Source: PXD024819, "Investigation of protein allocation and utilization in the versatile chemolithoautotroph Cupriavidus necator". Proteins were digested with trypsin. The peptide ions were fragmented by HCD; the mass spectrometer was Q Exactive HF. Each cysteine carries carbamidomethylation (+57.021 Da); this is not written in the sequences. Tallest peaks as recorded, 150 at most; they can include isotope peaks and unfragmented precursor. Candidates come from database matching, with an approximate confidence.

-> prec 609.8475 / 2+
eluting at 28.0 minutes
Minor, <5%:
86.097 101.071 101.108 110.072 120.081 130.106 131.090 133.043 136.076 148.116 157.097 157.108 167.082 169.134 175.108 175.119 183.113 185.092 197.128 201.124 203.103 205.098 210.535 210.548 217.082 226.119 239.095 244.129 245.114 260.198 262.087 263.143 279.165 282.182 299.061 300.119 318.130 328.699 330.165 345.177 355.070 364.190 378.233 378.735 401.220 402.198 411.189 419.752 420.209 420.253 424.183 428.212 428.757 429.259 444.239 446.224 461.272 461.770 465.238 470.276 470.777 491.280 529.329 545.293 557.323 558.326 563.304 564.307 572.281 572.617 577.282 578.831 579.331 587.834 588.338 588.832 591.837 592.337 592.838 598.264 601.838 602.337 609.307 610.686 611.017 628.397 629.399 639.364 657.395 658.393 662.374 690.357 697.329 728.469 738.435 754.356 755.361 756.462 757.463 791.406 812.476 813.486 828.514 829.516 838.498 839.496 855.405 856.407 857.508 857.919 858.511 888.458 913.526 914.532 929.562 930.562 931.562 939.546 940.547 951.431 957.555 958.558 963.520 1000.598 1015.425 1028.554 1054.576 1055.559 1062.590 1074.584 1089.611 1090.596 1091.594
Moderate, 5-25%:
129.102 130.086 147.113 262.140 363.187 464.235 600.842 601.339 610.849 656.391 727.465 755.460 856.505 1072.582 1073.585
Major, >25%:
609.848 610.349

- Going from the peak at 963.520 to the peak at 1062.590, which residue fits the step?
  The interval measures 99.070 and matches valine (V), residue mass 99.068.

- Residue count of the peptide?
  Its length is 11 residues.

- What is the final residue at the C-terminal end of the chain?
  It is lysine (K).

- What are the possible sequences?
  RVGMIVVTTDK
Confidence in the match: 0.99

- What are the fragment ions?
  86.097 = imm(L/I), 101.108 = imm(K), 129.102 = y1-H2O, 130.086 = y1-NH3, 130.106 = y1-H2O M+1, 131.090 = y1-NH3 M+1, 147.113 = y1, 148.116 = y1 M+1, 157.097 = internal VG, 175.108 = internal TT-CO, 183.113 = internal VT-H2O, 185.092 = internal TT-H2O, 201.124 = internal VT, 203.103 = internal TT, 217.082 = internal TD, 244.129 = y2-H2O, 245.114 = y2-NH3, 262.140 = y2, 263.143 = y2 M+1, 279.165 = b5++, 300.119 = internal TTD-H2O, 318.130 = internal TTD, 328.699 = b6++, 345.177 = y3-H2O, 363.187 = y3, 364.190 = y3 M+1, 378.233 = b7++, 378.735 = b7++ M+1, 401.220 = internal VGMI, 419.752 = b8-H2O++, 420.253 = b8-H2O++ M+1, 428.757 = b8++, 429.259 = b8++ M+1, 444.239 = b4, 446.224 = y4-H2O, 464.235 = y4, 465.238 = y4 M+1, 470.276 = b9-H2O++, 470.777 = b9-H2O++ M+1, 529.329 = a5, 545.293 = y5-H2O, 557.323 = b5, 558.326 = b5 M+1, 563.304 = y5, 564.307 = y5 M+1, 600.842 = parent-H2O++, 601.339 = parent-NH3++, 601.838 = parent-NH3++ M+1, 602.337 = parent-NH3++ M+2, 609.848 = parent++, 610.349 = parent++ M+1, 610.849 = parent++ M+2, 628.397 = a6, 629.399 = a6 M+1, 639.364 = b6-NH3, 656.391 = b6, 657.395 = b6 M+1, 658.393 = b6 M+2, 662.374 = y6, 727.465 = a7, 728.469 = a7 M+1, 738.435 = b7-NH3, 755.460 = b7, 756.462 = b7 M+1, 757.463 = b7 M+2, 828.514 = a8, 829.516 = a8 M+1, 838.498 = b8-H2O, 839.496 = b8-H2O M+1, 856.505 = b8, 857.508 = b8 M+1, 858.511 = b8 M+2, 929.562 = a9, 930.562 = a9 M+1, 931.562 = a9 M+2, 939.546 = b9-H2O, 940.547 = b9-H2O M+1, 957.555 = b9, 958.558 = b9 M+1, 963.520 = y9, 1054.576 = b10-H2O, 1055.559 = b10-NH3, 1062.590 = y10, 1072.582 = b10, 1073.585 = b10 M+1, 1074.584 = b10 M+2

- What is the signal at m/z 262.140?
  mz=262.140; ion=y2; description=the last 2 residues (DK), charge 1+

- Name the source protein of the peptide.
  ATP synthase gamma chain (atpG, Q0K5M6), residues 75 to 85.